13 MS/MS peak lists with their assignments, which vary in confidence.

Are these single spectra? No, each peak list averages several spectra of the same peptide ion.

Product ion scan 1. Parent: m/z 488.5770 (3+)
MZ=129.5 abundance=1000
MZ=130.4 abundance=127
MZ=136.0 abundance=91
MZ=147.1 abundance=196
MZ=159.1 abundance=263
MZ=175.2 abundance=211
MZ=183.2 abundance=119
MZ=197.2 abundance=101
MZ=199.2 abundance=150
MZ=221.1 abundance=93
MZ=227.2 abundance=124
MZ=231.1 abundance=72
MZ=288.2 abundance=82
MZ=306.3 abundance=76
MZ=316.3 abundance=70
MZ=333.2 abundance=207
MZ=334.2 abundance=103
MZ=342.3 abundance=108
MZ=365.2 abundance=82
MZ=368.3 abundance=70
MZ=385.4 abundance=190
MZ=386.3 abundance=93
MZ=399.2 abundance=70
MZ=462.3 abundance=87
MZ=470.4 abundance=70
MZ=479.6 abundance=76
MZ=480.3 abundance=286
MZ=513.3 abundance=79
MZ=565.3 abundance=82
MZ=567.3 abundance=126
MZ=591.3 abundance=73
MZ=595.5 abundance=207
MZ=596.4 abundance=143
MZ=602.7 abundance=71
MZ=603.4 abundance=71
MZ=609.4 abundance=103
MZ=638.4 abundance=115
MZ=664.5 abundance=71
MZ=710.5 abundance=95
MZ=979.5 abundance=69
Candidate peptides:
  IKPEDGNTEFWK [0.90]
Ion assignments:
mz,ion
147.1,y1
159.1,W immonium
316.3,y2-NH3
333.2,y2
462.3,y3-H2O
480.3,y3
565.3,b5-H2O
591.3,y4-H2O
609.4,y4
710.5,y5
979.5,y8-NH3

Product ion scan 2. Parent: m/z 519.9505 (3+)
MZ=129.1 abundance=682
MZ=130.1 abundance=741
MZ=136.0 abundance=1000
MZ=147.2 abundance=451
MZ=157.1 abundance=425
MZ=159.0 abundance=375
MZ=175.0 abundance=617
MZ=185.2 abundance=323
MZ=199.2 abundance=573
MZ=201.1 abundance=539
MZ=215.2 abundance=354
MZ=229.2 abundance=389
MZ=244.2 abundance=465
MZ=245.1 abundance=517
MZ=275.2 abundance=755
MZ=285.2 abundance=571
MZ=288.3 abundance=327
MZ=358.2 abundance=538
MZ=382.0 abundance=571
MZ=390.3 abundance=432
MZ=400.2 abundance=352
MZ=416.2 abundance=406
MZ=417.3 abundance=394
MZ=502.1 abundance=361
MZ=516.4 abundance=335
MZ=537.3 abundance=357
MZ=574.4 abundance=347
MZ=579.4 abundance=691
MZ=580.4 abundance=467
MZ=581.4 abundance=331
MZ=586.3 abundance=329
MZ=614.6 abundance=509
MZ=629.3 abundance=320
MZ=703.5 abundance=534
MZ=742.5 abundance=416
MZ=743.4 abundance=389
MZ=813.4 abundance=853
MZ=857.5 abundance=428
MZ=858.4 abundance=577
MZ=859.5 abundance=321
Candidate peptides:
  IDELAEAIEIAN[Deamidated]KK [0.99]
Ion assignments:
mz,ion
147.2,y1
201.1,a2
229.2,b2
275.2,y2
358.2,b3
390.3,y3
574.4,y5
703.5,y6
742.5,b7

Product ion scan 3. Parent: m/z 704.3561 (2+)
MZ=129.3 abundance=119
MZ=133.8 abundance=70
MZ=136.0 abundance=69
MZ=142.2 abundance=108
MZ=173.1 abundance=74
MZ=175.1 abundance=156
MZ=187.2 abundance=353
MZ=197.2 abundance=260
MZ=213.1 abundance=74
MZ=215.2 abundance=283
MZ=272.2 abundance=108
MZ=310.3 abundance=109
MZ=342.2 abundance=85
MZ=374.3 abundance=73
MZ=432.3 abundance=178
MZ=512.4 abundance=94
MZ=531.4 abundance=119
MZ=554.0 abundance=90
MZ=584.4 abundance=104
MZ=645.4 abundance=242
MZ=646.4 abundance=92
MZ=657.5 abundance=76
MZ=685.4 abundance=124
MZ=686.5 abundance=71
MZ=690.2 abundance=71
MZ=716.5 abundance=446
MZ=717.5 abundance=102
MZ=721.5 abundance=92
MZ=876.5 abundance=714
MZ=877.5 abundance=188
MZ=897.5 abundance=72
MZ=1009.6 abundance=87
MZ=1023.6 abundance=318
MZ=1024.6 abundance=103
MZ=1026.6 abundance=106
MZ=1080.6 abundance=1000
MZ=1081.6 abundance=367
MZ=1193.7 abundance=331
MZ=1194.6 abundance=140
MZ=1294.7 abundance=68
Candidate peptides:
  ITLGFC[Carbamidomethyl]ANVQER [0.99]
Ion assignments:
mz,ion
175.1,y1
187.2,a2
197.2,b2-H2O
215.2,b2
310.3,b3-H2O
432.3,y3
512.4,y8²⁺
531.4,y4
645.4,y5
646.4,y5 isotope
716.5,y6
717.5,y6 isotope
876.5,y7
1023.6,y8
1024.6,y8 isotope
1080.6,y9
1081.6,y9 isotope
1193.7,y10
1194.6,y10 isotope
1294.7,y11

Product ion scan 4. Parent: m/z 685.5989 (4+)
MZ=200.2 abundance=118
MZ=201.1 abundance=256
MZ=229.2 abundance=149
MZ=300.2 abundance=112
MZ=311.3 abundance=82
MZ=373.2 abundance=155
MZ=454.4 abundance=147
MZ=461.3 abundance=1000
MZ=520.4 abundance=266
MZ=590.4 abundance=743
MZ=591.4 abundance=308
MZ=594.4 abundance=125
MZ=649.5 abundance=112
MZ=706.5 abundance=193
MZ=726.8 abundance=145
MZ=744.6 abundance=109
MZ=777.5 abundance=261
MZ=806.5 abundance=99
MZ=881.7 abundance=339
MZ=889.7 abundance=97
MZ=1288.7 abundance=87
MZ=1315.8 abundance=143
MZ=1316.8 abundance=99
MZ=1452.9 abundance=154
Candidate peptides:
  IGVHIADVSYFLHPETALDAEAQSR [0.90]
Ion assignments:
mz,ion
373.2,y3-NH3
461.3,y4
520.4,b5
590.4,y5
594.4,b16³⁺
649.5,b12-H2O²⁺ or b18-H2O³⁺
706.5,b7
726.8,b13²⁺
777.5,a8
881.7,b16-H2O²⁺
889.7,y8
1315.8,b12
1316.8,b12 isotope
1452.9,b13

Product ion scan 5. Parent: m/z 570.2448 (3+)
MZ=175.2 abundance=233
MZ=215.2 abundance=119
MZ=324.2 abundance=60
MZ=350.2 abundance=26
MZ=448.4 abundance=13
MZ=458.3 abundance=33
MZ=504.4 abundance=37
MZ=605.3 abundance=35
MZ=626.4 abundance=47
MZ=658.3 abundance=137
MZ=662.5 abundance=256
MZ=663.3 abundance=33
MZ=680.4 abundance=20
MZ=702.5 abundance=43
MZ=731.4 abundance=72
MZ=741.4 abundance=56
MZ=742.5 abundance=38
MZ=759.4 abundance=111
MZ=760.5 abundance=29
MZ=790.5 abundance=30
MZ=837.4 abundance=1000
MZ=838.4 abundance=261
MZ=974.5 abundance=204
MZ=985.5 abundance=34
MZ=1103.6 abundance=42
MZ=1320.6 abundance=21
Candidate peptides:
  ITGNYGEHPDDGYDR [0.90]
Ion assignments:
mz,ion
175.2,y1
215.2,b2
662.5,y11²⁺
837.4,y7
838.4,y7 isotope
974.5,y8
1103.6,y9

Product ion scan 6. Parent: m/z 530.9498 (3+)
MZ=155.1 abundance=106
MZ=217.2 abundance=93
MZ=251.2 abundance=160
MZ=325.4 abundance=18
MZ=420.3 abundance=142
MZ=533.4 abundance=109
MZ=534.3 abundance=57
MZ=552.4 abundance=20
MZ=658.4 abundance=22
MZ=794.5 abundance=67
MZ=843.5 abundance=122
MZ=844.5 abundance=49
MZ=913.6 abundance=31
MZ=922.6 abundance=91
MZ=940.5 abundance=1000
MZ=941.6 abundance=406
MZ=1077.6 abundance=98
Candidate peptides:
  GLVMIHPYFLGTDK [0.90]
Ion assignments:
mz,ion
420.3,y4
533.4,y5
843.5,y7
844.5,y7 isotope
922.6,y8-H2O
940.5,y8
941.6,y8 isotope
1077.6,y9

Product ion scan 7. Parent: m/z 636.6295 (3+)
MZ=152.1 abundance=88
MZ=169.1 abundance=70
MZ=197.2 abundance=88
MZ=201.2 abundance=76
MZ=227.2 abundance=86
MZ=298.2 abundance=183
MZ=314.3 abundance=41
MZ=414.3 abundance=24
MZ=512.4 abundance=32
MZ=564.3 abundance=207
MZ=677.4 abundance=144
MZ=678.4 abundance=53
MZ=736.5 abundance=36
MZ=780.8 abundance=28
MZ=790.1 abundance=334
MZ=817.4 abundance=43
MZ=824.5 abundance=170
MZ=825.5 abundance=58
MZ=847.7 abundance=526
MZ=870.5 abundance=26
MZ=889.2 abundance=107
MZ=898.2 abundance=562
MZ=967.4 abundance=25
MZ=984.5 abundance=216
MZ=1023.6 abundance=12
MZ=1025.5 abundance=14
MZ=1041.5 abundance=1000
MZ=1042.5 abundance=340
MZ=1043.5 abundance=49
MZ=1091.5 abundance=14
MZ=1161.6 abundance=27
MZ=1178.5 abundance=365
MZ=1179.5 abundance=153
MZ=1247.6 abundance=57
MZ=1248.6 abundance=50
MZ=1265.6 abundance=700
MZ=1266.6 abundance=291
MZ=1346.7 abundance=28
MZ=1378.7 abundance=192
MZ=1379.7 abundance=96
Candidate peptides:
  ITDSIISHGC[Carbamidomethyl]FLDNC[Carbamidomethyl]R [0.99]
Ion assignments:
mz,ion
197.2,b2-H2O
564.3,y4
677.4,y5
678.4,y5 isotope
790.1,y13²⁺
824.5,y6
825.5,y6 isotope
847.7,y14²⁺
889.2,y15-H2O²⁺
898.2,y15²⁺
967.4,y7-NH3
984.5,y7
1041.5,y8
1042.5,y8 isotope
1161.6,y9-NH3
1178.5,y9
1179.5,y9 isotope
1247.6,y10-H2O
1265.6,y10
1266.6,y10 isotope
1378.7,y11
1379.7,y11 isotope

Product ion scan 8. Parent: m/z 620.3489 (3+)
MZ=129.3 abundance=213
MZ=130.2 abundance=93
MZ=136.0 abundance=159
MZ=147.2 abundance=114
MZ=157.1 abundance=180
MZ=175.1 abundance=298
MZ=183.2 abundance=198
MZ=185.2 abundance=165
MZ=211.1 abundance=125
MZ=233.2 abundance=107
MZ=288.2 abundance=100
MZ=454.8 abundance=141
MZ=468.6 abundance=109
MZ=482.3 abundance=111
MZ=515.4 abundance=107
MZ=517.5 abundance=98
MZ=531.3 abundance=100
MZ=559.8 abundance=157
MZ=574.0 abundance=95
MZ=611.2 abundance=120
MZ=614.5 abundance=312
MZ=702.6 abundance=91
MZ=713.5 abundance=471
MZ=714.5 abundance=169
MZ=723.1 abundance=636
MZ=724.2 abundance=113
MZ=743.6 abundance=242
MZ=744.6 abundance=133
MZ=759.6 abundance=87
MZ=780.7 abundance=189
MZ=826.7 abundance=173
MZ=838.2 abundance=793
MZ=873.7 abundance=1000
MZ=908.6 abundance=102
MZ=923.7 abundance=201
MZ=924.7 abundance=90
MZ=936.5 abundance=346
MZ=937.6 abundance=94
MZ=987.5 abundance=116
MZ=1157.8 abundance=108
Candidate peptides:
  IADDMRPHPLVVNILR [0.99]
Ion assignments:
mz,ion
157.1,y1-H2O or a2
175.1,y1
185.2,b2
288.2,y2
468.6,b8²⁺
482.3,y12³⁺
515.4,y4
517.5,b9²⁺
531.3,y9²⁺
574.0,b10²⁺
614.5,y5
713.5,y6
714.5,y6 isotope
723.1,y12²⁺
780.7,y13²⁺
826.7,y7
838.2,y14²⁺
873.7,y15²⁺
923.7,y8
924.7,y8 isotope
936.5,b8
937.6,b8 isotope
1157.8,y10

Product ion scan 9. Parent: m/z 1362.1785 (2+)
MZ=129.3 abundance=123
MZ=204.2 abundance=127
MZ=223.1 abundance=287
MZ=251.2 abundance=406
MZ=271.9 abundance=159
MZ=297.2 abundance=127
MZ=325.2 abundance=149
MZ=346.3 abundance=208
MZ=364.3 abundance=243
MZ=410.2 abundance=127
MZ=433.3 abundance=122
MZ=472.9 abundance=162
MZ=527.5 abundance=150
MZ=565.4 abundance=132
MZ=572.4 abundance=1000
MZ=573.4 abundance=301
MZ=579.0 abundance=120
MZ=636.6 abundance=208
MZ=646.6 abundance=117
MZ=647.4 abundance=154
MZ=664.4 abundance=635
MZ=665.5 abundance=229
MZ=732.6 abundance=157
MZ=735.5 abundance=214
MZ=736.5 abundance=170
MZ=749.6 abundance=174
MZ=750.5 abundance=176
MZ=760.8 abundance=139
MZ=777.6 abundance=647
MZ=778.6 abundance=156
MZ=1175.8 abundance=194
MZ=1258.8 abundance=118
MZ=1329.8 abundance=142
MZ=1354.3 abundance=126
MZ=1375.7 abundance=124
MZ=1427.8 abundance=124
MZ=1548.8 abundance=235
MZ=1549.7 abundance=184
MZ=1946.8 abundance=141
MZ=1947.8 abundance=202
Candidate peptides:
  HLLSNVLPSVDGYYGNC[Carbamidomethyl]VYPGGLTK [0.90]
Ion assignments:
mz,ion
223.1,a2
251.2,b2
346.3,b3-H2O
364.3,b3
433.3,b4-H2O
565.4,b5
572.4,y6
573.4,y6 isotope
646.6,b6-H2O
647.4,b6-NH3
664.4,b6
665.5,b6 isotope
735.5,y7
749.6,a7
777.6,b7
778.6,b7 isotope
1175.8,b11
1548.8,y14
1549.7,y14 isotope
1946.8,y18
1947.8,y18 isotope

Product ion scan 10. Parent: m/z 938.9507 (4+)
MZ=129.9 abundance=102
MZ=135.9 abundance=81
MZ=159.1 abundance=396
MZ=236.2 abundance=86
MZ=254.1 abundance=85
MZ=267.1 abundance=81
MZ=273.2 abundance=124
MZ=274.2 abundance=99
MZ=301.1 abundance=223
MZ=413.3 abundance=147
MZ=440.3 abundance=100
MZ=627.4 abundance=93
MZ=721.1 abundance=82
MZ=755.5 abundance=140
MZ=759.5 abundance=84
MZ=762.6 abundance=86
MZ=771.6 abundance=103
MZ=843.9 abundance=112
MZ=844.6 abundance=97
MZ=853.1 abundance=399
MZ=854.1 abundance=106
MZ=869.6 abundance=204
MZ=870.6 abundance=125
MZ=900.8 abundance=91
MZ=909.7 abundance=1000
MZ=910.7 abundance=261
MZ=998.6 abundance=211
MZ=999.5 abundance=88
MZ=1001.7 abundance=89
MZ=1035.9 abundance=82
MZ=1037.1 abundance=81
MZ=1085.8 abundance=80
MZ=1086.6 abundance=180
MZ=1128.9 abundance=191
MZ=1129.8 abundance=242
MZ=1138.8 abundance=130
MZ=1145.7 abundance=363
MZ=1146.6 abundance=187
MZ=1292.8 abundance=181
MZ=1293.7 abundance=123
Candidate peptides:
  HYGPTVFFHPQETYLPSSVSWFFENGATLHEK [0.90]
Ion assignments:
mz,ion
159.1,W immonium
273.2,a2
301.1,b2
413.3,y3
627.4,y5
721.1,b12²⁺
755.5,y7
759.5,b20³⁺
771.6,b13²⁺
853.1,b14²⁺
869.6,y8
870.6,y8 isotope
909.7,b15²⁺
998.6,y9
999.5,y9 isotope
1001.7,b17²⁺
1085.8,b19-H2O²⁺
1086.6,b9
1145.7,y10
1146.6,y10 isotope
1292.8,y11

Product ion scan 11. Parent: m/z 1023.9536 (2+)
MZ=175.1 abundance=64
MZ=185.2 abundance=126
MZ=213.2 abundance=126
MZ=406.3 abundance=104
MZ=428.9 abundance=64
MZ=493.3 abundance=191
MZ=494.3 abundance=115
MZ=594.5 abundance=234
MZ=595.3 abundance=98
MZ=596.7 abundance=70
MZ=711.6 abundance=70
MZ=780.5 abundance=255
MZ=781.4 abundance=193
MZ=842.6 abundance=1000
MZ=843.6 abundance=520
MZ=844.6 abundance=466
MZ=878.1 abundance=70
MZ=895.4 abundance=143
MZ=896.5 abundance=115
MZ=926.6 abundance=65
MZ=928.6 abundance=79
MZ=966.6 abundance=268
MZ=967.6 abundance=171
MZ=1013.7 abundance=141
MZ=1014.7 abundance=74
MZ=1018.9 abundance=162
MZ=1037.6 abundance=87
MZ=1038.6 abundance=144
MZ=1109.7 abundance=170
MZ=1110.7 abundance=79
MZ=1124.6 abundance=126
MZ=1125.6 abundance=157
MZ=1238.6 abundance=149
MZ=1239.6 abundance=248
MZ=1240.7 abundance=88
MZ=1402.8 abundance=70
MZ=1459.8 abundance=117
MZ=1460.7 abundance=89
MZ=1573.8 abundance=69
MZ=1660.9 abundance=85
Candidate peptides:
  IVSSSNGYN[Deamidated]SAADWTSSSGR [0.55]
  IVSSSN[Deamidated]GYNSAADWTSSSGR [0.40]
Ion assignments (top candidate):
mz,ion
175.1,y1
185.2,a2
213.2,b2
406.3,y4
493.3,y5
594.5,y6
595.3,y6 isotope
780.5,y7
895.4,y8
966.6,y9
967.6,y9 isotope
1037.6,y10
1124.6,y11
1239.6,y12
1240.7,y12 isotope
1402.8,y13
1459.8,y14
1460.7,y14 isotope
1573.8,y15
1660.9,y16

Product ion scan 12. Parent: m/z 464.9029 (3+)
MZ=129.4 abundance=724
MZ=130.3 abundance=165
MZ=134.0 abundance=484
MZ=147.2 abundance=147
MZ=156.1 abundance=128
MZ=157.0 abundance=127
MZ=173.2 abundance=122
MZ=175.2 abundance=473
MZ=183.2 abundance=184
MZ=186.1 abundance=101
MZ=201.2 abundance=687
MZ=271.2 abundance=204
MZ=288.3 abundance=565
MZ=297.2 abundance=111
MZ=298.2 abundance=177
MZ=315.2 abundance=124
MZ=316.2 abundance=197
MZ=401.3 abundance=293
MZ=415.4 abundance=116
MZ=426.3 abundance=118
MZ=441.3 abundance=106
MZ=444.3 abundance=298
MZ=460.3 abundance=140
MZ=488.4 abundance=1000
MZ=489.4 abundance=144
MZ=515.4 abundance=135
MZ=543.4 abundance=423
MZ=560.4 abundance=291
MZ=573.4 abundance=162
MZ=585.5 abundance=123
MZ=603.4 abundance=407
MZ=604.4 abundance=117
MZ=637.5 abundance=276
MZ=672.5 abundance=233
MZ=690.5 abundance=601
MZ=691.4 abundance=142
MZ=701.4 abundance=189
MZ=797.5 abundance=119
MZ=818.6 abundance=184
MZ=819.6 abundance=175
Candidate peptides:
  KWEVC[Carbamidomethyl]SDSILR [0.99]
Ion assignments:
mz,ion
175.2,y1
201.2,y3²⁺
271.2,y2-NH3
288.3,y2
297.2,b2-H2O
298.2,b2-NH3
315.2,b2
401.3,y3
444.3,b3
488.4,y4
489.4,y4 isotope
515.4,a4
543.4,b4
585.5,y5-H2O
603.4,y5
604.4,y5 isotope
672.5,y6-H2O
690.5,y6
691.4,y6 isotope

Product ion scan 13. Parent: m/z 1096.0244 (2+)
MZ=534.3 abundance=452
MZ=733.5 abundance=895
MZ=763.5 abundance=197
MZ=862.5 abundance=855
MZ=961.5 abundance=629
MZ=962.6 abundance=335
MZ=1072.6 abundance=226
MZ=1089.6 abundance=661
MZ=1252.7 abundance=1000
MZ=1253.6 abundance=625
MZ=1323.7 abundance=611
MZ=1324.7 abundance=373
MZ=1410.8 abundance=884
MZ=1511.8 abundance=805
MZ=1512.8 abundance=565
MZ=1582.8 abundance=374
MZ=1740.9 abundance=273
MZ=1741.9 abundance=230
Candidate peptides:
  GFVFGTATSAYQVEGAASTNGR [0.99]
Ion assignments:
mz,ion
534.3,y5
733.5,y8
763.5,b8-H2O
862.5,y9
961.5,y10
962.6,y10 isotope
1072.6,y11-NH3
1089.6,y11
1252.7,y12
1253.6,y12 isotope
1323.7,y13
1324.7,y13 isotope
1410.8,y14
1511.8,y15
1512.8,y15 isotope
1582.8,y16
1740.9,y18
1741.9,y18 isotope

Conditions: The sample was taken from Zea mays. The data were collected using HCD fragmentation. Fragments were measured at unit resolution, so match them within 0.5 m/z.